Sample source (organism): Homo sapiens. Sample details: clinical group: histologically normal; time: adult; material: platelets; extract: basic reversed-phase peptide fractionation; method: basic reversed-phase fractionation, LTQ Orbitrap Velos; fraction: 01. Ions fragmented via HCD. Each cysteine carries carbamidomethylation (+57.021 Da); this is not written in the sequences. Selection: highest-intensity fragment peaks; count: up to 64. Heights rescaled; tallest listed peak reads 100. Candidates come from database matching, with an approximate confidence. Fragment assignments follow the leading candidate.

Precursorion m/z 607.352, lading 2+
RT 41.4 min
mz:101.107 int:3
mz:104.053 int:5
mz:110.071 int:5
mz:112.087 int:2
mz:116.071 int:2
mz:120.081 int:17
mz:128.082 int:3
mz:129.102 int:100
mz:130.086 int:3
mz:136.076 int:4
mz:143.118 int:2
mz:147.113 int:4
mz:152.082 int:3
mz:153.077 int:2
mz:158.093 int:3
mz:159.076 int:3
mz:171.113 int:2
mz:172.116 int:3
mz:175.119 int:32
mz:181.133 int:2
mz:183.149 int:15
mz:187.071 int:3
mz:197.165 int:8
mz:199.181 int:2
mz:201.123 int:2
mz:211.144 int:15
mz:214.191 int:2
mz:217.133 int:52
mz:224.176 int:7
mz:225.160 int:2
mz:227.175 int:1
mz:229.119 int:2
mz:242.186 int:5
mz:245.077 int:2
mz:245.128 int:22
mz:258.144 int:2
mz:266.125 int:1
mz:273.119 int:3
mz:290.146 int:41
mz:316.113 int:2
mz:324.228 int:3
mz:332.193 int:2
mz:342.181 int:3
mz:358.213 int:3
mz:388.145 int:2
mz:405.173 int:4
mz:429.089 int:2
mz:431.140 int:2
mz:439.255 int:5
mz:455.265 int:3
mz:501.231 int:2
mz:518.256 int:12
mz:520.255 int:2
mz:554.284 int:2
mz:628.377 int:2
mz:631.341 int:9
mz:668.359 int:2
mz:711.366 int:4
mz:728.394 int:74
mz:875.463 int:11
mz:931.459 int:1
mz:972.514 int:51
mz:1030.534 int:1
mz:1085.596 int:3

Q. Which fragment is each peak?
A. y1 +R 175.119 | y2 +D 290.146 | y3 +D 405.173 | y4 +I 518.256 | y5 +I 631.341 | y6 +P 728.394 | y7 +F 875.463 | y8 +P 972.514 | y9 +L 1085.596 | b2 +KL 242.186 | y1-NH3 158.093 | y2-NH3 273.119 | y3-NH3 388.145 | y4-NH3 501.231 | y6-NH3 711.366 | b2-H2O 224.176 | b2-NH3 225.160 | a1 101.107 | a2 214.191 | internal LP-CO 183.149 | internal II-CO 199.181 | internal ID-CO 201.123 | internal LP 211.144 | internal PF-CO 217.133 | internal II 227.175 | internal ID 229.119 | internal PF 245.128 | internal PII 324.228 | internal PFP 342.181 | internal LPF 358.213 | internal PIID 439.255 | internal LPFP 455.265 | internal PIIDD 554.284 | imm R-NH3 112.087 | imm F 120.081

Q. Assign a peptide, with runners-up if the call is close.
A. KLPFPIIDDR, probability 0.99

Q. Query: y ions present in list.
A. y1, y2, y3, y4, y5, y6, y7, y8 and y9.